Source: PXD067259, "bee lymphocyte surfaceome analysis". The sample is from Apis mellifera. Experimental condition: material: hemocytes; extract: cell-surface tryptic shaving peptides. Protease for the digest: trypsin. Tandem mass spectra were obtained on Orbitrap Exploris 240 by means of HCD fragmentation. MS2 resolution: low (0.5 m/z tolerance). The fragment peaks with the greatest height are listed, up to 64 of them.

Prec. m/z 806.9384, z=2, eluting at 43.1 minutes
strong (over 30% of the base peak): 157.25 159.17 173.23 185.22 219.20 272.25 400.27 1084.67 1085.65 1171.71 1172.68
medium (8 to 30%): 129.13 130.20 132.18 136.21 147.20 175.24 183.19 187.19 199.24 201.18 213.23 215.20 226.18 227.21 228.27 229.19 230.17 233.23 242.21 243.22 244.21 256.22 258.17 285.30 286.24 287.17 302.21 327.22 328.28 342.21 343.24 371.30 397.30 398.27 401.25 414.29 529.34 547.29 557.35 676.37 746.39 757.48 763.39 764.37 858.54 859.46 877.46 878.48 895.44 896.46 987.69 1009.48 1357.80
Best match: AIAWSPETSLSVVPR (near certain, 99%)
Molecular formula: C73H117N19O22
Mass error: +0.1 ppm
Bond coverage: 11 of 14
Measured neutral mass: 1611.862 Da
Cleavage: one end was not made by the enzyme
Order not shown by the fragments: A1-I2, S9-L10, S11-V12
Assignments: 157.25 a2, 159.17 imm. W, 175.24 y1, 185.22 b2, 256.22 b3, 272.25 y2, 371.30 y3, 414.29 a4, 529.34 b5, 557.35 y5, 757.48 y7, 858.54 y8, 859.46 y8+i, 987.69 y9, 1084.67 y10, 1085.65 y10+i, 1171.71 y11, 1172.68 y11+i, 1357.80 y12